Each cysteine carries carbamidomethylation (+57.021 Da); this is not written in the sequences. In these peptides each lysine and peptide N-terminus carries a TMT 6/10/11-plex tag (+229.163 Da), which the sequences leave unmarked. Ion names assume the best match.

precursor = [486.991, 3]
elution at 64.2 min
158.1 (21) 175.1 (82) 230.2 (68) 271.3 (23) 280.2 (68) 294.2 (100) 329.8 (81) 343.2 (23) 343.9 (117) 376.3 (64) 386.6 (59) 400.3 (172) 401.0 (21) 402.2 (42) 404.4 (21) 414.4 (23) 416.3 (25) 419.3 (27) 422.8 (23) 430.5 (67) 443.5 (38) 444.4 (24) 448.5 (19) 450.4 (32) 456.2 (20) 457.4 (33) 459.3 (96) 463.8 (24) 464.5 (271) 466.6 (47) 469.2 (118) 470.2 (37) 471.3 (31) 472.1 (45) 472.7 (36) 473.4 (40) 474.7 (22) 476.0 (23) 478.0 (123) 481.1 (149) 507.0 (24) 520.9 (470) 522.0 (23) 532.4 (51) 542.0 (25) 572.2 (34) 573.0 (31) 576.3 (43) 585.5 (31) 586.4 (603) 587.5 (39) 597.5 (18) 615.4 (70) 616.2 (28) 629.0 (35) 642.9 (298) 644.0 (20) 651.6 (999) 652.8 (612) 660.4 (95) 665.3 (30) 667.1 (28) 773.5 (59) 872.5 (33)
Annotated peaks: 175.1 = y1+ +R | 419.3 = y3+ +ML | 532.4 = y4+ +L | 660.4 = y5+ +Q | 773.5 = y6+ +L | 872.5 = y7+ +V | 294.2 = b1++ +K | 343.9 = b2++ +V | 400.3 = b3++ +L | 464.5 = b4++ +Q | 520.9 = b5++ +L | 586.4 = b6++ +M | 642.9 = b7++ +L | 481.1 = precursor-H2O+++
Peptide call: KVLQLMLR
Conf.: near certain
Could also be: none
PTMs: only the fixed ones
Elemental formula: C61[13C]8H125N15[15N]2O14S
Theoretical neutral mass: 1457.9522 Da
Matched intensity: 42%
Bond coverage: 7 of 7
Protein: DNA replication licensing factor MCM5 (Mcm5, P49718)
Residues: 710-717
Organism: Mus musculus
Precursor neutral mass: 1457.951 Da
Stretches of unproven order: none

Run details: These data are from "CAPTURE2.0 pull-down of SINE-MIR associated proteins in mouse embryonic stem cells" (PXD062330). Sample: Mus musculus. The sample: strain: embryonic stem cells; material: cells; extract: CAPTURE2.0 biotin pull-down (biotinylated dCas9 with MIR-targeting sgRNAs). Cleavage enzyme: trypsin. Fragment spectra were generated by CID and measured on Orbitrap Eclipse. Fragments were measured at unit resolution, so match them within 0.5 m/z.